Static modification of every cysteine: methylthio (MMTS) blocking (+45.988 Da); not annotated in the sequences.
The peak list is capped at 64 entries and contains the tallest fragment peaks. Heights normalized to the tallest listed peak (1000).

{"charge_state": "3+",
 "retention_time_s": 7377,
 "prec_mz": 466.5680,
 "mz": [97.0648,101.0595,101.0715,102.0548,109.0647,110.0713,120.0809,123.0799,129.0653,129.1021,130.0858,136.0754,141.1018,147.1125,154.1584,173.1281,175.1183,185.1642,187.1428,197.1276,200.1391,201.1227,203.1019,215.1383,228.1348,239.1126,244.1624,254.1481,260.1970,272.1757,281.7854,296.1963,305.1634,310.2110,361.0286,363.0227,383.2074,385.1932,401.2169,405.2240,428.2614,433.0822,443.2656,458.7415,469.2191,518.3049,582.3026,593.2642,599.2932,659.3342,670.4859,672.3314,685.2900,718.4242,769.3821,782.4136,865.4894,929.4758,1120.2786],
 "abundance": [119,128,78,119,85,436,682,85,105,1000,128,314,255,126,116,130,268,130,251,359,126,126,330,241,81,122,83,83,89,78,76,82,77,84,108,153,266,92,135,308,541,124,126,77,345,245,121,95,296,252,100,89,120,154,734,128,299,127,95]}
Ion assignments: y1 at 175.1183 | y3 at 469.2191 | y4 at 582.3026 | y6 at 782.4136 | b8 at 929.4758 | y2-NH3 at 305.1634 | y3-CH4SO at 405.2240 | y4-CH4SO at 518.3049 | y6-CH4SO at 718.4242 | y6-NH3²⁺ at 383.2074 | y7-CH4SO at 865.4894 | b6-H2O at 685.2900 | a2 at 203.1019 | immonium E at 102.0548 | immonium H at 110.0713 | immonium F at 120.0809
Top hit: TETHFSLLM(ox)FR
Est. probability: 90%
PTMs: oxidation on M9; Theoretical neutral mass: 1396.6809 Da; Error: +0.9 ppm; Share of listed intensity explained: 34%; Cleavages seen: 4 of 10; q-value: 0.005; Species: Saccharomyces cerevisiae; Observed mass: 1396.682 Da

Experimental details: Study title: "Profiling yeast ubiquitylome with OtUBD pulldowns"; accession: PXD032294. The sample derives from Saccharomyces cerevisiae. Sample details: material: whole cell lysate, affinity pulldown eluate; medium: YPD; time: mid-exponential phase. The digest was prepared with trypsin. Instrument of acquisition: Q Exactive.